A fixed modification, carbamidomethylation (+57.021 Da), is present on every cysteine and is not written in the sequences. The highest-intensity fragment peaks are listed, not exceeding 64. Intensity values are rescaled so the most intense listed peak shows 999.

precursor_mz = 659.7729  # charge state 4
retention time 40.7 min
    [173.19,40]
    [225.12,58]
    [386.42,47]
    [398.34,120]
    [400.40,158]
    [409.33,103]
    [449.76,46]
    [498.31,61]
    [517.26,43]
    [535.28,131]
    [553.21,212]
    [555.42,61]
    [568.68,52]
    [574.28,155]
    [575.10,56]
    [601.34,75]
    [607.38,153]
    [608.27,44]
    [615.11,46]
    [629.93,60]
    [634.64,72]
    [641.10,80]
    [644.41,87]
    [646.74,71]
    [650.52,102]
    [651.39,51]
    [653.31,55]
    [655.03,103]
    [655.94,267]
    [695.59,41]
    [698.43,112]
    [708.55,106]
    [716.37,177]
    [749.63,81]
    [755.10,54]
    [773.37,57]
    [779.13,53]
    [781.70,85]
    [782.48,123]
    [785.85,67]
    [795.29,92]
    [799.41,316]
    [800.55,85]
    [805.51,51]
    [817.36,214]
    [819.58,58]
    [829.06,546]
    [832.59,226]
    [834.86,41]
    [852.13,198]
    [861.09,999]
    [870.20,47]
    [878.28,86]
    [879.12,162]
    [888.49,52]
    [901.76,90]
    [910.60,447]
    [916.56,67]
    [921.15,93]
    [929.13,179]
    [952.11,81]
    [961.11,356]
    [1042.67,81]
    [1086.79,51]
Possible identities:
  HSGPSSYTVGTM[Oxidation]SDRFDCHYCR	99%
PTMs: oxidation on M12
Monoisotopic mass: 2635.0638 Da
Precursor mass error: -0.5 ppm
Bond coverage: 11 of 21
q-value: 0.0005
Observed mass: 2635.062 Da
Stretches of unproven order: H1-S2, P4-S6, T11-M12, D14-D17, C18-H19, Y20-R22
Ion assignments: y3 (498.31); y5 (795.29); y5²⁺ (398.34); y10²⁺ (708.55); y12²⁺ (832.59); y12³⁺ (555.42); y13²⁺ (861.09); y13³⁺ (574.28); y15²⁺ (961.11); y15³⁺ (641.10); y16²⁺ (1042.67); y19³⁺ (785.85); b2 (225.12); b6 (553.21); b7 (716.37); b8 (817.36); b8²⁺ (409.33); b9 (916.56); b13²⁺ (655.03); y15-H2O²⁺ (952.11); b6-H2O (535.28); b7-H2O (698.43); b8-H2O (799.41); a9 (888.49); y8²⁺ or y14³⁺ (607.38); y11²⁺ or b15-H2O²⁺ (781.70); y14²⁺ or y6 (910.60); b8-H2O+i (800.55)

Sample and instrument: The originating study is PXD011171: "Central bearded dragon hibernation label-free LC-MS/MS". Organism: Pogona vitticeps. Digestion was done with trypsin. The instrument in this experiment was Orbitrap Fusion Lumos. Fragment tolerance: 0.5 m/z.